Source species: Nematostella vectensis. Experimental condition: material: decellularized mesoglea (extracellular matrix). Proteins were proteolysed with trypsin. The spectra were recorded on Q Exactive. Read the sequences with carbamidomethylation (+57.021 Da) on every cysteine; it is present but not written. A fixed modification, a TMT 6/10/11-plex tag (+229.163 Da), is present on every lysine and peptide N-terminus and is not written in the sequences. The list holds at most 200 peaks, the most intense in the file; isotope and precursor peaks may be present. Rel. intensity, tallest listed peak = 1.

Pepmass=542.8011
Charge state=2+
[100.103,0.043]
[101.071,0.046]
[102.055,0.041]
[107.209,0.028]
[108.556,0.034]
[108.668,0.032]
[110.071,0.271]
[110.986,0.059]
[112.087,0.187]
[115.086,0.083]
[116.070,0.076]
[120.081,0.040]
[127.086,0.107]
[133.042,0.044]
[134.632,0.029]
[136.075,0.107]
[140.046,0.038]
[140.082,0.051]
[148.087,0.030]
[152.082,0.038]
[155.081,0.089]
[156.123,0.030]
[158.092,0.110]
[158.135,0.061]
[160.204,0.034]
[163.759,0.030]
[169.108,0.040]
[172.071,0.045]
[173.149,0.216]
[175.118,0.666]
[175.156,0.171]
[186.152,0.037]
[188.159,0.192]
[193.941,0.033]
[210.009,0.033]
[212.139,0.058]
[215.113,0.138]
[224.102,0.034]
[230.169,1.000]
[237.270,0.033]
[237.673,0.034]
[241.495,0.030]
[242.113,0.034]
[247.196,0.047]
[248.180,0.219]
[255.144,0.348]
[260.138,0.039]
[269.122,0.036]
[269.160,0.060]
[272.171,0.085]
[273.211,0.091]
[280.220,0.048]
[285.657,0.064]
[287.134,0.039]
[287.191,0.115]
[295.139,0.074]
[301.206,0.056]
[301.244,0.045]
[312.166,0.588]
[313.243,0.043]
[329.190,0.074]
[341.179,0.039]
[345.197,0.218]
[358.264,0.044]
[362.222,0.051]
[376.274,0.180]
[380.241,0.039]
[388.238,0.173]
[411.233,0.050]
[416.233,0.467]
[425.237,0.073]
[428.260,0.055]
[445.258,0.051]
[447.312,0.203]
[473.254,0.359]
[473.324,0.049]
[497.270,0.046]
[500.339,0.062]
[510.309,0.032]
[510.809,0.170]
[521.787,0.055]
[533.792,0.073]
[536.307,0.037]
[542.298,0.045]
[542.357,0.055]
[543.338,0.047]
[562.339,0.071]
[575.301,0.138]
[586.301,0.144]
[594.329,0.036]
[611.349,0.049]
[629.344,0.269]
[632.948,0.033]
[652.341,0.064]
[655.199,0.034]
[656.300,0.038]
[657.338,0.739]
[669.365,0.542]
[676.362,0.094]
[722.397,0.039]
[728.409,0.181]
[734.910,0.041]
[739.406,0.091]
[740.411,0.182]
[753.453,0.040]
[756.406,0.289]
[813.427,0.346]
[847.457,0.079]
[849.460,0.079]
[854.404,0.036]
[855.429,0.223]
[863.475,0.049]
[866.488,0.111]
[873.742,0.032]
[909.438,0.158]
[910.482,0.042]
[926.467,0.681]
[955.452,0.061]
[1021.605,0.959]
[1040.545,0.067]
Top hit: GEP(ox)GAVGPR - 75%
Peak identities:
immonium E 102.055
immonium R-NH3 112.087
y1-NH3 158.092
y1 175.118
tag ion 230.169
int(P(ox)GA) 242.113
y2-NH3 255.144
y2 272.171
b1 287.191
y3-NH3 312.166
y3 329.190
int(P(ox)GAV) 341.179
a2 388.238
y4-NH3 411.233
b2 416.233
y4 428.260
precursor-H2O 2+ 533.792
b4 586.301
a5 629.344
y7-NH3 652.341
b5 657.338
y7 669.365
a6 728.409
b6 756.406
b7 813.427
b8 910.482